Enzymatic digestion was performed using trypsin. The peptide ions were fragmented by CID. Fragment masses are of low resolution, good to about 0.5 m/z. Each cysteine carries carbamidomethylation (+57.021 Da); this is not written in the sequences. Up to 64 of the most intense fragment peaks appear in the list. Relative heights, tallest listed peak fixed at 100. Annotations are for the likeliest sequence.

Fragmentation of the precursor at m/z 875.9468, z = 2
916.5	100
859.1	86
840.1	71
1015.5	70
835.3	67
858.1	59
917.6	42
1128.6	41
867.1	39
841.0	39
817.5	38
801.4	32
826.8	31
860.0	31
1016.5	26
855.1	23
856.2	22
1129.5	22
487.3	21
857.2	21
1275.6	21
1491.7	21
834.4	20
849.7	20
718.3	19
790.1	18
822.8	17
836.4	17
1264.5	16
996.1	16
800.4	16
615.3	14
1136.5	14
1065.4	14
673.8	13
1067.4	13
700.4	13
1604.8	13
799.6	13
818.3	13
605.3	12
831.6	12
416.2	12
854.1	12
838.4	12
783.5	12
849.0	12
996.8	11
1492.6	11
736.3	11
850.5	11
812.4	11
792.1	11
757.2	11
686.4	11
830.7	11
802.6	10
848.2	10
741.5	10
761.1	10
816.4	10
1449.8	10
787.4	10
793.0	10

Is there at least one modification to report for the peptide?
The answer is no.

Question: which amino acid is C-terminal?
Lysine, symbol K.

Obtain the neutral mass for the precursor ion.
The expression (m/z − 1.00728) × 2 evaluates to 1749.879 Da.

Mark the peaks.
y9+ (916.5), y10+ (1015.5), b8+ (835.3), y9+ isotope (917.6), y11+ (1128.6), parent-H2O++ (867.1), y8+ (801.4), y10+ isotope (1016.5), y11+ isotope (1129.5), y5+ (487.3), y12+ (1275.6), b15+ (1491.7), b7-H2O+ (718.3), y15++ (790.1), b8+ isotope (836.4), b12+ (1264.5), y6+ (615.3), b11+ (1136.5), b10+ (1065.4), b16+ (1604.8), b6-H2O+ (605.3), y4+ (416.2), y8-H2O+ (783.5), b15+ isotope (1492.6), b7+ (736.3), y7+ (686.4), y8+ isotope (802.6), y14+ (1449.8)

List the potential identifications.
- TAESSFLVDDAQAGVLK, 0.99

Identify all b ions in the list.
b7, b8, b10, b11, b12, b15 and b16.

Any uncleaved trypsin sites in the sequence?
Missed cleavages: none.